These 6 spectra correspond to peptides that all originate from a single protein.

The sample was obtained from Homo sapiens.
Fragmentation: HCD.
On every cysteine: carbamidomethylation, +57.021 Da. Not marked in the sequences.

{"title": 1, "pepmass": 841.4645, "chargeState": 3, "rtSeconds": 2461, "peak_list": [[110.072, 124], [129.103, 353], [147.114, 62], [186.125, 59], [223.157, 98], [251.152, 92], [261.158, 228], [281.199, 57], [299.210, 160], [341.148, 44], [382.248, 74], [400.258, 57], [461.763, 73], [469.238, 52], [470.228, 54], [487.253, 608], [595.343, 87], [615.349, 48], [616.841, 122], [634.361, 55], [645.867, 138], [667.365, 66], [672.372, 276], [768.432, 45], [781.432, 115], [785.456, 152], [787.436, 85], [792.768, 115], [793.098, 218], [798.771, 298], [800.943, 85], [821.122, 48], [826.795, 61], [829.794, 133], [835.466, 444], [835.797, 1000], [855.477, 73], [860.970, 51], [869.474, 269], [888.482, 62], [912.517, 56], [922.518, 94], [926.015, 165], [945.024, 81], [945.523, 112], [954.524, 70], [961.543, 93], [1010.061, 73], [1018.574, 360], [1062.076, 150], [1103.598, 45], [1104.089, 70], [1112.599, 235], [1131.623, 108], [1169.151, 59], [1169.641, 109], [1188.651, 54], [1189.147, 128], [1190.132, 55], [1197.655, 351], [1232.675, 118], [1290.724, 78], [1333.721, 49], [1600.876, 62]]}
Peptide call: KGITSFLVDRDTPGLHIGKPENK (99%)
Ions assigned:
mz,ion
110.072,H immonium
129.103,y1-H2O
147.114,y1
186.125,b2
223.157,int. LH-CO
251.152,int. LH
261.158,y2
281.199,b3-H2O
299.210,b3
341.148,int. PEN
382.248,b4-H2O
400.258,b4
461.763,y8++
470.228,y4-NH3
487.253,y4
595.343,y11++
615.349,y5
616.841,b11++
634.361,b6
645.867,y12++
667.365,b12++
672.372,y6
768.432,y7-NH3
781.432,y14++
785.456,y7
798.771,y22+++
800.943,b15++
835.466,precursor-H2O+++
835.797,precursor-NH3+++
869.474,b16++
888.482,y16++
922.518,y8
926.015,b17++
945.024,y17++
945.523,b18-H2O++
954.524,b18++
961.543,b9
1010.061,b19-NH3++
1018.574,b19++
1062.076,y19++
1103.598,y20-H2O++
1104.089,y20-NH3++
1112.599,y20++
1131.623,b21++
1169.151,y21++
1188.651,b22++
1189.147,y22-NH3++
1197.655,y22++
1232.675,b11
1290.724,y12
1333.721,b12
1600.876,b15

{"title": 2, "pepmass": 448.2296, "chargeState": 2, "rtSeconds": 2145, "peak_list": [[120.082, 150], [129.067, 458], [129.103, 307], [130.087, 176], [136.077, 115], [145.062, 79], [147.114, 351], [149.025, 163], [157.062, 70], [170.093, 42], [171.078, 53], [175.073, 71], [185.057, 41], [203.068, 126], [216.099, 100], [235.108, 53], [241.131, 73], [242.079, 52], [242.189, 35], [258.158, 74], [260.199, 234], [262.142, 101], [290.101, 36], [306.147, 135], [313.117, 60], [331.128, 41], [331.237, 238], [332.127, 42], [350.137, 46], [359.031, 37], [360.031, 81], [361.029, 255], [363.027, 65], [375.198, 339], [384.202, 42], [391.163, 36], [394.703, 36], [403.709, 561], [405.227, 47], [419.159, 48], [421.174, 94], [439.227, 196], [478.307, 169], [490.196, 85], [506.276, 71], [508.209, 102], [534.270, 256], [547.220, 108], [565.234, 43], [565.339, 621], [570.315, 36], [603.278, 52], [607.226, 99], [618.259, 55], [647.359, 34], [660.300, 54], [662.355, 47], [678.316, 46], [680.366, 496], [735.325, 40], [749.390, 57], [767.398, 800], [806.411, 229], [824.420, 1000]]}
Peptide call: AGSDSFALK (99%)
Ions assigned:
mz,ion
120.082,F immonium
129.067,b2
129.103,y1-H2O
130.087,y1-NH3
145.062,int. GS
147.114,y1
175.073,int. SD-CO
185.057,int. SD-H2O
203.068,int. SD
216.099,b3
235.108,int. SF
242.189,y2-H2O
260.199,y2
290.101,int. SDS
306.147,int. SFA
313.117,b4-H2O
331.128,b4
331.237,y3
332.127,int. DSF-H2O
350.137,int. DSF
375.198,y7-H2O++
384.202,y7++
403.709,y8-H2O++
421.174,int. DSFA
439.227,precursor-H2O++
478.307,y4
547.220,b6-H2O
565.234,b6
565.339,y5
618.259,b7-H2O
662.355,y6-H2O
680.366,y6
749.390,y7-H2O
767.398,y7
806.411,y8-H2O
824.420,y8

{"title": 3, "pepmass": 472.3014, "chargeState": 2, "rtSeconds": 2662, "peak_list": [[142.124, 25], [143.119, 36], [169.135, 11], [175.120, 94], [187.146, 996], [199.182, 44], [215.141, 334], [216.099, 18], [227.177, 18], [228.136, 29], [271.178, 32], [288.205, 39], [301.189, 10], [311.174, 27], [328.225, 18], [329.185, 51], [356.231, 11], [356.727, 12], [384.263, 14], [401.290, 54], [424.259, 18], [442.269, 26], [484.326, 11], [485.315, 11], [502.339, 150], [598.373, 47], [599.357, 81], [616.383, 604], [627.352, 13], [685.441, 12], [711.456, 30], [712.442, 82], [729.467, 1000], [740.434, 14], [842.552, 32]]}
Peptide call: TLINTLIR (99%)
Ions assigned:
mz,ion
175.120,y1
187.146,a2
199.182,int. LI-CO
215.141,b2
216.099,int. NT
227.177,int. LI
228.136,int. IN
271.178,y2-NH3
288.205,y2
311.174,int. INT-H2O
328.225,b3
329.185,int. INT
356.231,y6-H2O++
356.727,y6-NH3++
384.263,y3-NH3
401.290,y3
424.259,b4-H2O
442.269,b4
484.326,y4-H2O
485.315,y4-NH3
502.339,y4
598.373,y5-H2O
599.357,y5-NH3
616.383,y5
711.456,y6-H2O
712.442,y6-NH3
729.467,y6
842.552,y7

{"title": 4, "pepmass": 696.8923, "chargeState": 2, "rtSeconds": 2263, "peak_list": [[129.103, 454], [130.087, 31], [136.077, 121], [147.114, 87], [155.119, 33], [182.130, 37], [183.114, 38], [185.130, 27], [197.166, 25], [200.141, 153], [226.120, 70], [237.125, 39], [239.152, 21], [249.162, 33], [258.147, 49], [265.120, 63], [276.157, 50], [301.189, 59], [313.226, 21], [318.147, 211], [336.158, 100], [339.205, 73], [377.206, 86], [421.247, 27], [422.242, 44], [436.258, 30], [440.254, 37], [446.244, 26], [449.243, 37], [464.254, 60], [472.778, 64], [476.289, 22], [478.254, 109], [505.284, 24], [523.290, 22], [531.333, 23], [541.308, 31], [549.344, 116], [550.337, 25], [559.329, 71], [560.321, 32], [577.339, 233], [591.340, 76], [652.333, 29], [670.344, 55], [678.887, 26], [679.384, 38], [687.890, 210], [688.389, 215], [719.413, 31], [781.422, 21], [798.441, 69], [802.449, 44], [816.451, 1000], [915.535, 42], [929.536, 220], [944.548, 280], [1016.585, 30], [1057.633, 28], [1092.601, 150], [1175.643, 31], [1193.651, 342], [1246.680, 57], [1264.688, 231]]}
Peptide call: KATYLPQLTTEK (99%)
Ions assigned:
mz,ion
129.103,y1-H2O
130.087,y1-NH3
136.077,Y immonium
147.114,y1
182.130,b2-H2O
183.114,b2-NH3
200.141,b2
226.120,int. PQ
237.125,int. TY-CO
258.147,y2-H2O
265.120,int. TY
276.157,y2
301.189,b3
318.147,int. ATY-H2O
336.158,int. ATY
339.205,int. LPQ
377.206,y3
436.258,a4
440.254,int. PQLT
446.244,b4-H2O
449.243,int. ATYL
464.254,b4
478.254,y4
549.344,a5
559.329,b5-H2O
577.339,b5
591.340,y5
670.344,int. PQLTTE
687.890,precursor-H2O++
688.389,precursor-NH3++
798.441,y7-H2O
802.449,b7
816.451,y7
915.535,b8
929.536,y8
1016.585,b9
1092.601,y9
1175.643,y10-H2O
1193.651,y10
1246.680,b11
1264.688,y11

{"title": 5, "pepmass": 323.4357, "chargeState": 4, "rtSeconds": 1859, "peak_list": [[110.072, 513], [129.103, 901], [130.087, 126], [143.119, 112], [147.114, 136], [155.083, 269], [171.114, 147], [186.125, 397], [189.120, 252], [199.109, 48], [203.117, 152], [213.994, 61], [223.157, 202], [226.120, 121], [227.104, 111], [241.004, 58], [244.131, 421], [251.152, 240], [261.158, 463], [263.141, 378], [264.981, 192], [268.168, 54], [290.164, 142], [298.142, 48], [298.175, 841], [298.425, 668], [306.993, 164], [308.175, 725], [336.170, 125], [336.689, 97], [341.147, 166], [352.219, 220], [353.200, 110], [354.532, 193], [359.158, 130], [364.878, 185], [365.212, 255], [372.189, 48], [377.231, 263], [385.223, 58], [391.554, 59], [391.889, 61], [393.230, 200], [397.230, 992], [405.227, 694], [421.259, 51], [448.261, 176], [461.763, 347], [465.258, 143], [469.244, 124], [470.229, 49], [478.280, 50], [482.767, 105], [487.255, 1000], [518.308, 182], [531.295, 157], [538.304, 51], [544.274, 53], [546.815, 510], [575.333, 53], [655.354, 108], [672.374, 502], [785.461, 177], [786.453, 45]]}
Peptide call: TPGLHIGKPENK (99%)
Ions assigned:
mz,ion
110.072,H immonium
129.103,y1-H2O
130.087,y1-NH3
147.114,y1
155.083,int. PG
171.114,a2
186.125,int. GK
199.109,b2
223.157,int. LH-CO
227.104,int. PE
244.131,y4++
251.152,int. LH
261.158,y2
268.168,int. PGL
298.175,y11++++
298.425,y11++++ iso1
308.175,y5++
336.689,y6++
341.147,int. PEN
364.878,y10+++
372.189,y3-H2O
393.230,y7++
397.230,y11+++
405.227,int. PGLH
421.259,int. GLHI
461.763,y8++
469.244,y4-H2O
470.229,y4-NH3
487.255,y4
518.308,y9++
538.304,y10-NH3++
546.815,y10++
575.333,int. PGLHIG
672.374,y6
785.461,y7

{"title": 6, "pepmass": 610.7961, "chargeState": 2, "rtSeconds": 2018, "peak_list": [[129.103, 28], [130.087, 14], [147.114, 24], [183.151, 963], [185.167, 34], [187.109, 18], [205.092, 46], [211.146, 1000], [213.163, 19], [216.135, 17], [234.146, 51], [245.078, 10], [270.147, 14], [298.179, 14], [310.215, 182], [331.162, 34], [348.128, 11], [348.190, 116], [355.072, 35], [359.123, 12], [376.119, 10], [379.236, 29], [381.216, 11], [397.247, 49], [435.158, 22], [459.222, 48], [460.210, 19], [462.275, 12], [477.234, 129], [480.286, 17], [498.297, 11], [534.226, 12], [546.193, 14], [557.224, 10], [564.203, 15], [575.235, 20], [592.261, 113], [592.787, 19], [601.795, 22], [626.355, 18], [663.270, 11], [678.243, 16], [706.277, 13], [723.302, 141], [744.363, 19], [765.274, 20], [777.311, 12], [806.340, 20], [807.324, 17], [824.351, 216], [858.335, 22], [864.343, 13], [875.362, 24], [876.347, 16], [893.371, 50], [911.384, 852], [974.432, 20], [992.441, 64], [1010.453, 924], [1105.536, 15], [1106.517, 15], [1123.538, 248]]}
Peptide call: PLVSTMDENSK (99%)
Ions assigned:
mz,ion
129.103,y1-H2O
130.087,y1-NH3
147.114,y1
183.151,a2
185.167,int. LV-CO
187.109,int. VS
211.146,b2
213.163,int. LV
216.135,y2-H2O
234.146,y2
245.078,int. DE
310.215,b3
331.162,y3-NH3
348.190,y3
359.123,int. DEN
376.119,int. MDE
379.236,b4-H2O
397.247,b4
435.158,int. STMD
459.222,y4-H2O
460.210,y4-NH3
477.234,y4
480.286,b5-H2O
498.297,b5
575.235,y5-NH3
592.261,y5
601.795,precursor-H2O++
706.277,y6-NH3
723.302,y6
744.363,b7
806.340,y7-H2O
807.324,y7-NH3
824.351,y7
893.371,y8-H2O
911.384,y8
992.441,y9-H2O
1010.453,y9
1105.536,y10-H2O
1106.517,y10-NH3
1123.538,y10

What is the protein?
Short/branched chain specific acyl-CoA dehydrogenase, mitochondrial (ACADSB, P45954).

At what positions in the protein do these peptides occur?
PLVSTMDENSK (78-88), TLINTLIR (144-151), KATYLPQLTTEK (159-170), AGSDSFALK (181-189), KGITSFLVDRDTPGLHIGKPENK (230-252), TPGLHIGKPENK (241-252).

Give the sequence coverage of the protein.
The coverage comes to 63 of 432 residues, or 15%.